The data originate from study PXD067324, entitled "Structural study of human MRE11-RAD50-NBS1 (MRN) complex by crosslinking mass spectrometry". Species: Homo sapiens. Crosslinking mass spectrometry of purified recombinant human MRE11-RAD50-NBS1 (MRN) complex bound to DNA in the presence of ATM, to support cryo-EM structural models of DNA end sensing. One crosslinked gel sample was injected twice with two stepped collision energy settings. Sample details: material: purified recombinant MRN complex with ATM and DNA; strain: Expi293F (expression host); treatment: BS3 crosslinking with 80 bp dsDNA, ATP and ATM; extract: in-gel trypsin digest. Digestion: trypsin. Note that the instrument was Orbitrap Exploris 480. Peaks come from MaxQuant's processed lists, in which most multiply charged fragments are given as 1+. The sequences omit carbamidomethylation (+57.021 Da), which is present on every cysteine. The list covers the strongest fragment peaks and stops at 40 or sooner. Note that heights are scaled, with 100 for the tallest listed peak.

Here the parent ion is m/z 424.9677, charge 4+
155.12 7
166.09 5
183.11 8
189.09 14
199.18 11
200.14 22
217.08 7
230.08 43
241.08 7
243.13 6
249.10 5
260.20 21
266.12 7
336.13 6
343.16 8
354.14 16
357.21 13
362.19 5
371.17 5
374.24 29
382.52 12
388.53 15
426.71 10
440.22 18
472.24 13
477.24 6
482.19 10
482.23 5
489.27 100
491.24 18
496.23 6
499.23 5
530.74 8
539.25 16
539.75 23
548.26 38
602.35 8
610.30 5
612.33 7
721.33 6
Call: SEHQKLEENIDNIK
Match confidence: 99%
Mods: none
Chemical formula: C71H117N21O27
Calculated mass: 1695.8428 Da
Explained intensity: 73%
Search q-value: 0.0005
Source protein: DNA repair protein RAD50 (RAD50, Q92878)
Neutral mass: 1695.842 Da
Residues the ladder does not order: S1-E2, I13-K14
Ions assigned: y2 at 260.20, y3 at 374.24, y4 at 489.27, y5 at 602.35, b2 at 217.08, b3 at 354.14, b4 at 482.19, b5 at 610.30, b6^2+ at 362.19, b7^2+ at 426.71, b8^2+ at 491.24, b9^2+ at 548.26, y3-NH3 at 357.21, y4-NH3 at 472.24, b3-H2O at 336.13, b8-H2O^2+ at 482.23, b9-H2O^2+ at 539.25, b9-NH3^2+ at 539.75, a2 at 189.09, DN internal at 230.08, LE internal at 243.13, HQ internal at 266.12, NID internal at 343.16